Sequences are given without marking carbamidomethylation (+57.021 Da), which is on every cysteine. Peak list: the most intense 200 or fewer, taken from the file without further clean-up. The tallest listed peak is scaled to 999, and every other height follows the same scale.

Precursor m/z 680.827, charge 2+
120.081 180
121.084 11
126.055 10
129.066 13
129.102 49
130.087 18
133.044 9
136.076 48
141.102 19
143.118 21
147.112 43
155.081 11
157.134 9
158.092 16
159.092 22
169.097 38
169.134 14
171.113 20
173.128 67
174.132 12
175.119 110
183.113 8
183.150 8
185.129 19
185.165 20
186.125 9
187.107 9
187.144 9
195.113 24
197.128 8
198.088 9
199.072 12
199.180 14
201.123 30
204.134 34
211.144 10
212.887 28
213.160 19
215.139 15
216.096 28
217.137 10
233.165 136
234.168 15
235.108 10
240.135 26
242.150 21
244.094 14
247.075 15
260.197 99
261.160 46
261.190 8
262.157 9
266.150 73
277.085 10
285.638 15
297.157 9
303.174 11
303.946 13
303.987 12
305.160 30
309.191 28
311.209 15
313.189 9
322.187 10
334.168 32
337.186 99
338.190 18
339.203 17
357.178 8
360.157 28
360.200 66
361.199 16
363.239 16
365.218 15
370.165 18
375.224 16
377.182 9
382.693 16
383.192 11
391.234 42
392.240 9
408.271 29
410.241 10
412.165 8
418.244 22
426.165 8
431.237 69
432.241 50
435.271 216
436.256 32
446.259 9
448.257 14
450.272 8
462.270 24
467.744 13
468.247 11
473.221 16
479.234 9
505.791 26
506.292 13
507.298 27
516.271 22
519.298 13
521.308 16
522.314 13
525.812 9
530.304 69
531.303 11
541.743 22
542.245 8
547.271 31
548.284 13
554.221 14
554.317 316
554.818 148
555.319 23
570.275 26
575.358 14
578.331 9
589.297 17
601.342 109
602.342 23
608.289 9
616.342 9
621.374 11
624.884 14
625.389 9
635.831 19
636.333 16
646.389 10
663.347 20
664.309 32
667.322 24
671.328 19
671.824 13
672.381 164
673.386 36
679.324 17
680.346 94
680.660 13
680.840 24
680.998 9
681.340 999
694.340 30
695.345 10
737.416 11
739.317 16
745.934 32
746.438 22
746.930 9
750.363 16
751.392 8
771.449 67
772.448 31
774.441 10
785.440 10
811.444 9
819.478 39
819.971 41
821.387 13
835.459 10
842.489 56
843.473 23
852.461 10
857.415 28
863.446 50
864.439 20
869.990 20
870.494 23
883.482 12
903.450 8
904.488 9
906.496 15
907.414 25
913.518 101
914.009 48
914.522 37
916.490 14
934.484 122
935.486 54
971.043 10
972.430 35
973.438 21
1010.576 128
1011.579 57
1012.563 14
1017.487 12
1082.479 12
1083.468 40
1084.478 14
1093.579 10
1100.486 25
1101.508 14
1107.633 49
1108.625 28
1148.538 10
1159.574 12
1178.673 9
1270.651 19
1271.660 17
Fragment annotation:
imm(F): 120.081
imm(F) isotope: 121.084
y1-H2O: 129.102
y1-NH3: 130.087
imm(Y): 136.076
y1: 147.112
a2: 233.165
a2 isotope: 234.168
y2: 260.197
b2: 261.160
y3: 375.224
y9-H2O 2+: 541.743
y9-H2O 2+ isotope: 542.245
y5: 547.271
y6: 694.340
y6 isotope: 695.345
y8: 972.430
y8 isotope: 973.438
y9-H2O: 1082.479
y9-NH3: 1083.468
y9-NH3 isotope: 1084.478
y9: 1100.486
Peptide call: FLQDYFDGN[Deamidated]LK, probability 95%
Mods: deamidation on N9
Calculated mass: 1359.6347 Da
Bond coverage: 7 of 10
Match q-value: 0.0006
Protein: Protein disulfide-isomerase A3 (PDIA3, P30101)
Location: 352-362

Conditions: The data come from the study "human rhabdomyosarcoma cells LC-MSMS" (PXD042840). Species of origin: Homo sapiens. Enzyme used for proteolysis: trypsin. MS2 spectra: HCD, acquired on Q Exactive HF.